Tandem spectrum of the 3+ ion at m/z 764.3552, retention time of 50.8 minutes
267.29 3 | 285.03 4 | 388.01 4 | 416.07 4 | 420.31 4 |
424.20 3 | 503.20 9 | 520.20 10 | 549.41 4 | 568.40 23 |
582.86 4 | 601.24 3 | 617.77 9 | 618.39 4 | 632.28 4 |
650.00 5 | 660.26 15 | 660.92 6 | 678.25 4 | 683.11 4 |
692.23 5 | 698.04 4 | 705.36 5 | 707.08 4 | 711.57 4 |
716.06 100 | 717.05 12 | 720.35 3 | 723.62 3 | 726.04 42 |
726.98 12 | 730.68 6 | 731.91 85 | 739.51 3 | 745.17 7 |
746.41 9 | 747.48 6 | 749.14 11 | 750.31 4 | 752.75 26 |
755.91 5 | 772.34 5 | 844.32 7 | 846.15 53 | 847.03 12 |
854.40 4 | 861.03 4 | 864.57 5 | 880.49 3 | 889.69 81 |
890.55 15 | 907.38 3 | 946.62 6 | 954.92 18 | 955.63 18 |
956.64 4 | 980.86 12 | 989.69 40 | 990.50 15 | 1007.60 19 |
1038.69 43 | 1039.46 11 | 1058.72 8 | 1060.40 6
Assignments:
420.31: y4
549.41: y5 +E
678.25: y6 +E
749.14: y7 +A
1007.60: y9 +EE
568.40: y10 2+ +K
617.77: y11 2+ +V
716.06: y13 2+ +PV
846.15: y15 2+ +FL
889.69: y16 2+ +S
954.92: y17 2+ +M
1038.69: y18 2+ +S(ph)
601.24: b5
989.69: y18-H3PO4 2+
285.03: b3-H3PO4
416.07: b4-H3PO4
503.20: b5-H3PO4
844.32: b7-NH3
660.26: y6-H2O or y18-H3PO4 3+
731.91: parent-H3PO4 3+
750.31: y7 iso1
Rank 1: TNS(ph)MSFLPVVKEEAEESSVK, fair, 80%; else TNSMS(ph)FLPVVKEEAEESSVK, speculative, 10%; else T(ph)NSMSFLPVVKEEAEESSVK, speculative, 5%
Localization is not certain.
From protein: Nesprin-2 (Syne2, Q6ZWQ0)
Position in protein: 4094-4113
Taxon: Mus musculus
Neutral mass: 2290.044 Da

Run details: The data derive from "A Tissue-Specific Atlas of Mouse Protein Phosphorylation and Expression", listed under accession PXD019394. Biological source: Mus musculus. Sample conditions: run type: fraction series; material: testis; extract: phosphopeptides, SCX-IMAC enrichment; fraction: 6. Proteins were subjected to digestion with trypsin. Data were collected with CID fragmentation on LTQ Orbitrap. Low-resolution MS/MS; allow 0.5 m/z on fragment masses.